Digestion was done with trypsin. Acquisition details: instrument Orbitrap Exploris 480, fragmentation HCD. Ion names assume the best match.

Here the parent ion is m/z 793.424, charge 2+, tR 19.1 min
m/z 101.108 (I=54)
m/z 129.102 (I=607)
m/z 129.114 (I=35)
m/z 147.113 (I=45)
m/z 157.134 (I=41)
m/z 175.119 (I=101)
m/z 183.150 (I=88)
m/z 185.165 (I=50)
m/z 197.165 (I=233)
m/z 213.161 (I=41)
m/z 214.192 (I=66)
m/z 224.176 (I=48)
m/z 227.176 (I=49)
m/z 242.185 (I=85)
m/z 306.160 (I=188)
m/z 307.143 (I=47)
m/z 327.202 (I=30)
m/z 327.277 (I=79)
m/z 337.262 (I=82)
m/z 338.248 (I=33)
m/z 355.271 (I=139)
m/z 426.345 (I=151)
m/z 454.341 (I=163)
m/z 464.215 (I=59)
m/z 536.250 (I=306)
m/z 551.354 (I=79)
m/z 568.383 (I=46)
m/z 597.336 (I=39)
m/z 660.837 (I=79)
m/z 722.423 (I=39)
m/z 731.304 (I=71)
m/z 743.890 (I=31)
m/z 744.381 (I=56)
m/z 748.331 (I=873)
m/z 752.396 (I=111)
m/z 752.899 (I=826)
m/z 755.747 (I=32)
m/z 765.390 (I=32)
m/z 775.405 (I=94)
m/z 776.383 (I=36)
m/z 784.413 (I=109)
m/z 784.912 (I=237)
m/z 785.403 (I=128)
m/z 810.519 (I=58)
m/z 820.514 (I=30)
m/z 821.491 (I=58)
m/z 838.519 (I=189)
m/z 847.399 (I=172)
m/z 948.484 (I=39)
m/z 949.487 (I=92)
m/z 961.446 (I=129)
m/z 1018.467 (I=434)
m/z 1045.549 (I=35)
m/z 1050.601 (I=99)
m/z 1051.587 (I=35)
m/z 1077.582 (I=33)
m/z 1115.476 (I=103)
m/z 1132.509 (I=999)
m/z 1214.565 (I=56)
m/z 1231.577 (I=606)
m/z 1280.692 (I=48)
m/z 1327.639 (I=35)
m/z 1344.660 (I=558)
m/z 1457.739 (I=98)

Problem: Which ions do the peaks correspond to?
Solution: y1 +R at 175.119, y2 +M at 306.160, y4 +TE at 536.250, y6 +PD at 748.331, y7 +V at 847.399, y8 +N at 961.446, y9 +G at 1018.467, y10 +N at 1132.509, y11 +V at 1231.577, y12 +L at 1344.660, y13 +I at 1457.739, b2 +KI at 242.185, b3 +L at 355.271, b4 +V at 454.341, b5 +N at 568.383, b8 +GNV at 838.519, b10 +PD at 1050.601, b12 +TE at 1280.692, y6-NH3 at 731.304, y10-NH3 at 1115.476, y11-NH3 at 1214.565, y12-NH3 at 1327.639, b2-H2O at 224.176, b3-H2O at 337.262, b3-NH3 at 338.248, b5-NH3 at 551.354, b7-NH3 at 722.423, b8-H2O at 820.514, b8-NH3 at 821.491, a1 at 101.108, a2 at 214.192, a3 at 327.277, a4 at 426.345, a8 at 810.519, precursor-H2O++ at 784.413, precursor-NH3++ at 784.912, int LV-CO at 185.165, int LV at 213.161, int IL at 227.176, int LVN at 327.202, imm. R at 129.114

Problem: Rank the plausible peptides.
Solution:
#1 KILVNGNVPDTEMR	99%